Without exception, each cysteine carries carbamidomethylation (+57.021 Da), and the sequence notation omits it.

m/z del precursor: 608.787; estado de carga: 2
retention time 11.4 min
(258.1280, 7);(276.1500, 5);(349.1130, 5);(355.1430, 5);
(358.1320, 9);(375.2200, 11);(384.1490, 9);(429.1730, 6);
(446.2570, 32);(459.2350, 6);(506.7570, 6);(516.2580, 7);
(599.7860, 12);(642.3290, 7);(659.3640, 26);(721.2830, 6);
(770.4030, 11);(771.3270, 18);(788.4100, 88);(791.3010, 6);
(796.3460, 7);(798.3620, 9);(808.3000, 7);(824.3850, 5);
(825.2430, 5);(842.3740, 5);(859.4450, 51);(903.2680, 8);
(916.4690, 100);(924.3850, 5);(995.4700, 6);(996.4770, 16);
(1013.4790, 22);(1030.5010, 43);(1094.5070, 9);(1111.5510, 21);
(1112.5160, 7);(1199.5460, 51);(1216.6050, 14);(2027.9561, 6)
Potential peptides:
  DANGAENVAVEK: 0.99
Chemical formula: C49H81N15O21
Calculated monoisotopic mass: 1215.5731 Da
Backbone bonds with an ion: 8 of 11
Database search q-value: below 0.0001
Measured neutral mass: 1215.559 Da
Explained peaks: 276.1500 is y2 | 358.1320 is b4 | 375.2200 is y3 | 429.1730 is b5 | 446.2570 is y4 | 506.7570 is y10-H2O^2 | 599.7860 is p-H2O^2 | 642.3290 is y6-NH3 | 659.3640 is y6 | 770.4030 is y7-H2O | 771.3270 is b8 | 788.4100 is y7 | 842.3740 is b9 | 859.4450 is y8 | 916.4690 is y9 | 924.3850 is b10-NH3 | 1013.4790 is y10-NH3 | 1030.5010 is y10

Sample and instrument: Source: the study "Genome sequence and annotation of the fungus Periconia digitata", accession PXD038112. The material is from Periconia digitata. Proteomic data were generated to support genome annotation of the fungus Periconia digitata, grown in several liquid media. Mycelium proteins were extracted sequentially with different buffers and analysed by LC-MS/MS. Conditions of this sample: strain: Y3 (CNCM I-4278); material: mycelium. Enzymatic digestion was performed using trypsin. Acquisition instrument: timsTOF Pro.